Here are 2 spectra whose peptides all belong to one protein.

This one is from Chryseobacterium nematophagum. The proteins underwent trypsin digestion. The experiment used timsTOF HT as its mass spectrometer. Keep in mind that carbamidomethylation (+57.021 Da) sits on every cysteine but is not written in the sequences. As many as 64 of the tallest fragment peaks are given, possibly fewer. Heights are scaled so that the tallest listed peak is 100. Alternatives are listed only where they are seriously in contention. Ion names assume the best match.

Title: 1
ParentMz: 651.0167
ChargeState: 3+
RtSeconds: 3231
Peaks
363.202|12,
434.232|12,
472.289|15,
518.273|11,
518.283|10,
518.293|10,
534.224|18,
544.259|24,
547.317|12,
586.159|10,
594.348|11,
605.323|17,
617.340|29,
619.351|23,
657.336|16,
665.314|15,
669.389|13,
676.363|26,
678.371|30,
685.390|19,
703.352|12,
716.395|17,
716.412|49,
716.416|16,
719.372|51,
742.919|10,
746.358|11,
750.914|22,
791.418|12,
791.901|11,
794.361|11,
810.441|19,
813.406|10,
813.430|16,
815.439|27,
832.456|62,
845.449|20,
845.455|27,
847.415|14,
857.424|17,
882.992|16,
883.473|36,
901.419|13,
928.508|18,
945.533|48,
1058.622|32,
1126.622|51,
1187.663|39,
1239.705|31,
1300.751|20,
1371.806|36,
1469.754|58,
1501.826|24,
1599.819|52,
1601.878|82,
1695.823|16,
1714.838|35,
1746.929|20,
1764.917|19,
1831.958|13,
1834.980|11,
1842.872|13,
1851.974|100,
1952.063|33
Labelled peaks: 518.29 is y4 | 605.32 is y5 | 719.37 is y6 | 832.46 is y7 | 945.53 is y8 | 1058.62 is y9 | 1187.66 is y10 | 1300.75 is y11 | 1371.81 is y12 | 750.91 is y13 2+ | 1601.88 is y14 | 1764.92 is y15 | 1851.97 is y16 | 815.44 is y7-NH3 | 928.51 is y8-NH3 | 1746.93 is y15-H2O
Putative peptide: VSYTEAIEILLNSKENK, 0.99

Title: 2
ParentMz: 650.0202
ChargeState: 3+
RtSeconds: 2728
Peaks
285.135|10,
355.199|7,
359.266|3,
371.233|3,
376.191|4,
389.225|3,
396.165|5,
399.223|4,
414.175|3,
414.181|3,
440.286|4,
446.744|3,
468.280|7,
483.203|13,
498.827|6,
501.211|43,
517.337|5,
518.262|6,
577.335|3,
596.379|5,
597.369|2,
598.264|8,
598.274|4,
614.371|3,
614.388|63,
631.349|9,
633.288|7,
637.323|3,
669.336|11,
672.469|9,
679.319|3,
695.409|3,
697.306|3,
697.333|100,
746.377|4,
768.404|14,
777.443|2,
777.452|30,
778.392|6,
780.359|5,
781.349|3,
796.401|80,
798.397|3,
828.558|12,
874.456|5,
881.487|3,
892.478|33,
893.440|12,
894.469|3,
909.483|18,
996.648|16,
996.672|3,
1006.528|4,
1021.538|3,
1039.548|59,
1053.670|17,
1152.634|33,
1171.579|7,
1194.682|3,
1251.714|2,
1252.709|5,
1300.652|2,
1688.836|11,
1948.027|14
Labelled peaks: 517.34 is y4 | 614.39 is y5 | 777.45 is y6 | 389.23 is y6 2+ | 892.48 is y7 | 446.74 is y7 2+ | 1039.55 is y8 | 1152.63 is y9 | 285.14 is b2 | 414.18 is b3 | 501.21 is b4 | 598.26 is b5 | 697.33 is b6 | 796.40 is b7 | 909.48 is b8 | 1171.58 is b10 | 1688.84 is b14 | 371.23 is y3-H2O | 596.38 is y5-H2O | 1021.54 is y8-H2O | 396.17 is b3-H2O | 483.20 is b4-H2O | 679.32 is b6-H2O | 778.39 is b7-H2O | 669.34 is a6 | 768.40 is a7 | 881.49 is a8 | 1948.03 is precursor | 355.20 is internal PKE | 376.19 is internal LFD | 468.28 is internal PKEI | 518.26 is internal YPKE
Putative peptide: HFESPVVLFDYPKEIK, 0.99
Looks chimeric with: NMGPAGVTLVVIK (2+), giving 359.27 is y3 | 672.47 is y6 | 828.56 is y8 | 996.65 is y10 | 1053.67 is y11

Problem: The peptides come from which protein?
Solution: Asparagine--tRNA ligase (asnS, A0A3M7TF71).

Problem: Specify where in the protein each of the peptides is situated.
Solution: VSYTEAIEILLNSKENK (322-338), HFESPVVLFDYPKEIK (365-380).

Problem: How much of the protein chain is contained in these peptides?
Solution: Coverage 7% (33/482 residues).